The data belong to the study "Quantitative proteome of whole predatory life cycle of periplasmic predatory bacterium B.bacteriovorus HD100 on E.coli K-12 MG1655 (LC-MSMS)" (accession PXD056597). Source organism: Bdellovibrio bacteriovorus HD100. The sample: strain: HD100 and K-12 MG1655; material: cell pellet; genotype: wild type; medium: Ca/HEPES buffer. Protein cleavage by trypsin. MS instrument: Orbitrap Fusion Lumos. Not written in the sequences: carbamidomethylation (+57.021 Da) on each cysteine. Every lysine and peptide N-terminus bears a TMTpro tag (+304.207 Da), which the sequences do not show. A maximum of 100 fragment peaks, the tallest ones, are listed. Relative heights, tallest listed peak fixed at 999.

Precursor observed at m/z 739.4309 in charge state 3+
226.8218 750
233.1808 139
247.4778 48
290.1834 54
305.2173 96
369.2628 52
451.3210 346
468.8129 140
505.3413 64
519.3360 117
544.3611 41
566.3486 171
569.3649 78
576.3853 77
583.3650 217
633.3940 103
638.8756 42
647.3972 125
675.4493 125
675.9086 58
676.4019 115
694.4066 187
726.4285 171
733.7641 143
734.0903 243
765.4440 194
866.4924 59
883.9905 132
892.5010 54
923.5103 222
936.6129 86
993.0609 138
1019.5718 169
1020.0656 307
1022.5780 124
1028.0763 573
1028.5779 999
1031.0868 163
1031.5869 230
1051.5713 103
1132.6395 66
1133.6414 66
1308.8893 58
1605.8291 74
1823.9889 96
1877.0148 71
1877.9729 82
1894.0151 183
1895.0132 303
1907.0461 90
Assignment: KAQTQQGTAQDK
Match confidence: 99%
Competing matches: none
Modified residues: only the fixed ones
Molecular formula: C76[13C]21H165N21[15N]6O30
Precursor error: -1.5 ppm
Intensity explained: 32%
Taxon: Bdellovibrio bacteriovorus
Residues whose order the peaks leave open: A2-Q3
Annotated peaks: [(451.3210, "y(1)"), (566.3486, "y(2)"), (694.4066, "y(3)"), (765.4440, "y(4)"), (866.4924, "y(5)"), (923.5103, "y(6)"), (1051.5713, "y(7)"), (369.2628, "b(1)++"), (936.6129, "b(3)"), (468.8129, "b(3)++"), (519.3360, "b(4)++"), (583.3650, "b(5)++"), (647.3972, "b(6)++"), (675.9086, "b(7)++"), (726.4285, "b(8)++"), (676.4019, "y(3)-H2O"), (638.8756, "b(6)-NH3++"), (733.7641, "p-NH3+++"), (305.2173, "cleaved tag")]